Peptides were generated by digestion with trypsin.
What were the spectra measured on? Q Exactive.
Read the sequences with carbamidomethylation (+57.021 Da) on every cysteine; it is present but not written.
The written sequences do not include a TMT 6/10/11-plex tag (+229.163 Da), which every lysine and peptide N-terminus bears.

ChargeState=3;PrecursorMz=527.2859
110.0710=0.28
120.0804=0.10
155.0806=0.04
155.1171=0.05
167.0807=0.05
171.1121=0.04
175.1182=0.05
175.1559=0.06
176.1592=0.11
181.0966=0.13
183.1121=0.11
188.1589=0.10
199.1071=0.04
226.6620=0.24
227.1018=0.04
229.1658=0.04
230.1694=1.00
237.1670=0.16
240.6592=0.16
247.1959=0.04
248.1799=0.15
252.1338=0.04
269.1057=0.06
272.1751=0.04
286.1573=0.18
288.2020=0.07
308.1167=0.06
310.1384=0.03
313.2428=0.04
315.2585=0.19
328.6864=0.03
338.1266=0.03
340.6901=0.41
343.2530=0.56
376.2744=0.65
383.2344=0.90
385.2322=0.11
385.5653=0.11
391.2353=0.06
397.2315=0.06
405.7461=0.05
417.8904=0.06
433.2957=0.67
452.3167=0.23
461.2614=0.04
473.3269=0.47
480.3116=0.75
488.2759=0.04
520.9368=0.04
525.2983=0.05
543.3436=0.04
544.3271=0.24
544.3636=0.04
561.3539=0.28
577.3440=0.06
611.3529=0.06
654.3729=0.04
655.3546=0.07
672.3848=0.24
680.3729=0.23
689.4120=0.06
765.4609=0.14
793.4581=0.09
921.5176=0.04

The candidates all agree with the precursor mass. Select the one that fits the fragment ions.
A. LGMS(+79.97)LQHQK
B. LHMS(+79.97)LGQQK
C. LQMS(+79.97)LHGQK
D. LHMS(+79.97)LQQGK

It is D, LHMS(+79.97)LQQGK.

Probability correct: 99%
Annotation:
y(1)	376.27
y(2)	433.30
y(3)	561.35
y(4)	689.41
b(1)	343.25
b(2)	480.31
b(2)^2	240.66
b(3)	611.35
y(3)-H2O	543.34
y(3)-NH3	544.33
y(4)-NH3	672.38
b(4)-H3PO4	680.37
b(4)-H3PO4^2	340.69
b(5)-H3PO4	793.46
b(5)-H3PO4^2	397.23
b(6)-H3PO4	921.52
b(6)-H3PO4^2	461.26
a(1)	315.26
a(2)	452.32
internal HM	269.11
Imm-H	110.07
intact tag	230.17